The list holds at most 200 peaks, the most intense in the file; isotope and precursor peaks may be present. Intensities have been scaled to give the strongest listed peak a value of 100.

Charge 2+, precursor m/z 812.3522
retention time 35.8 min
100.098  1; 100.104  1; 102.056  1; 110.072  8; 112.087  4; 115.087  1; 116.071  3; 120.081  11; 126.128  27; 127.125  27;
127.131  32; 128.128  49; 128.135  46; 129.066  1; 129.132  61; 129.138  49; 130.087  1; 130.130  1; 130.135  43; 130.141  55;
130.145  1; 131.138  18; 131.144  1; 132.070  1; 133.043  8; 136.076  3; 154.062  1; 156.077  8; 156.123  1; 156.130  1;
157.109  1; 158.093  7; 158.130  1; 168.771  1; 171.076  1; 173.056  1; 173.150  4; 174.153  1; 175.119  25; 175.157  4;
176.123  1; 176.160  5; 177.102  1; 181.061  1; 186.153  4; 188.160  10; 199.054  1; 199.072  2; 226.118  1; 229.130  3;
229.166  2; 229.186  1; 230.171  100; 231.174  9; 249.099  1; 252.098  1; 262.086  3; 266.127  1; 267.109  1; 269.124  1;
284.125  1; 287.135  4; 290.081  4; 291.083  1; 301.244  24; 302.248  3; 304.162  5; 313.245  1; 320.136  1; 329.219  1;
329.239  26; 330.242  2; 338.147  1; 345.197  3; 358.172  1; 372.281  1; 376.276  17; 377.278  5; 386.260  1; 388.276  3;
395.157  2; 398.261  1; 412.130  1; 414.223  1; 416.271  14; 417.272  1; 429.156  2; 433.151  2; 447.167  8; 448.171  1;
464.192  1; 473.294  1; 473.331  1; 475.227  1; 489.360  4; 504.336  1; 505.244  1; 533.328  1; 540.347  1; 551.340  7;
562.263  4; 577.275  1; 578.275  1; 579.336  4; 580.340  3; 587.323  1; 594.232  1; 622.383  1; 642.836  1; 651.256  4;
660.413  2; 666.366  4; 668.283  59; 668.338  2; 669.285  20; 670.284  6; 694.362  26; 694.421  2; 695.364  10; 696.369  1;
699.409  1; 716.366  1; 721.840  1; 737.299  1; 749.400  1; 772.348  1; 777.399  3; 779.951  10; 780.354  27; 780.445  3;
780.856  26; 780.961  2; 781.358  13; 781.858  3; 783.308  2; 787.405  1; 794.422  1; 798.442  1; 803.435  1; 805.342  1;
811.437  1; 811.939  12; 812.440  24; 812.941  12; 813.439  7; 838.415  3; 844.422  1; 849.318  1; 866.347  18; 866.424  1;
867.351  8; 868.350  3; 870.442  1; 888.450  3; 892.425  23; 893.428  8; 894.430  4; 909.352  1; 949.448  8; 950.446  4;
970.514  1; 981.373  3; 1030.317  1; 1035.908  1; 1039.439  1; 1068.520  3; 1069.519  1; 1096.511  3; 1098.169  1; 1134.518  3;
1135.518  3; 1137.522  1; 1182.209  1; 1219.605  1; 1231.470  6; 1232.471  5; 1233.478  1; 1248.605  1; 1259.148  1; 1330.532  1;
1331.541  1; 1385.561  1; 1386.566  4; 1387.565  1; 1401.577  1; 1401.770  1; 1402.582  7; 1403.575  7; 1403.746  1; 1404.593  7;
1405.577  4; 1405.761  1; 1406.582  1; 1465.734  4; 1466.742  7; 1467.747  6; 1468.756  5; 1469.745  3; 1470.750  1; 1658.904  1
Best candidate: (+229.16)-VSYDM(+15.99)DGFC(+57.02)ER
Confidence: confident
Monoisotopic mass: 1622.6908 Da
Mass error: -0.6 ppm
Intensity explained: 75%
Cleavages seen: 9 of 10
Protein: Unconventional myosin-Ie (Myo1e, E9Q634)
Residues: 511-521
Observed mass: 1622.690 Da
Residues the ladder does not order: G7-F8
Assignments:
m/z 175.119: y1
m/z 304.162: y2
m/z 464.192: y3
m/z 668.283: y5
m/z 783.308: y6
m/z 329.239: b1
m/z 416.271: b2
m/z 579.336: b3
m/z 694.362: b4
m/z 157.109: y1-H2O
m/z 158.093: y1-NH3
m/z 287.135: y2-NH3
m/z 447.167: y3-NH3
m/z 594.232: y4-NH3
m/z 651.256: y5-NH3
m/z 866.347: y7-CH4SO
m/z 981.373: y8-CH4SO
m/z 1231.470: y10-CH4SO
m/z 398.261: b2-H2O
m/z 777.399: b5-CH4SO
m/z 892.425: b6-CH4SO
m/z 949.448: b7-CH4SO
m/z 1096.511: b8-CH4SO
m/z 301.244: a1
m/z 388.276: a2
m/z 551.340: a3
m/z 666.366: a4
m/z 780.354: prec-CH4SO++
m/z 102.056: immonium E
m/z 112.087: immonium R-NH3
m/z 120.081: immonium F
m/z 133.043: immonium C(cam)
m/z 136.076: immonium Y
m/z 230.171: cleaved tag
m/z 126.128: reporter ion
m/z 127.125: reporter ion
m/z 127.131: reporter ion
m/z 128.128: reporter ion
m/z 128.135: reporter ion
m/z 129.132: reporter ion
m/z 129.138: reporter ion
m/z 130.130: reporter ion
m/z 130.135: reporter ion
m/z 130.141: reporter ion
m/z 130.145: reporter ion
m/z 131.138: reporter ion
m/z 131.144: reporter ion
m/z 176.123: y1 M+1
m/z 231.174: cleaved tag M+1
m/z 302.248: a1 M+1
m/z 330.242: b1 M+1
m/z 417.272: b2 M+1
m/z 448.171: y3-NH3 M+1
m/z 580.340: b3 M+1
m/z 669.285: y5 M+1
m/z 670.284: y5 M+2
m/z 695.364: b4 M+1
m/z 696.369: b4 M+2
m/z 780.856: prec-CH4SO++ M+1
m/z 781.358: prec-CH4SO++ M+2
m/z 781.858: prec-CH4SO++ M+3
m/z 867.351: y7-CH4SO M+1
m/z 868.350: y7-CH4SO M+2
m/z 893.428: b6-CH4SO M+1
m/z 894.430: b6-CH4SO M+2
m/z 950.446: b7-CH4SO M+1
m/z 1232.471: y10-CH4SO M+1
m/z 1233.478: y10-CH4SO M+2

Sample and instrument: This sample is of Mus musculus origin. Enzyme: trypsin. Fragmentation by HCD; spectra measured on Q Exactive.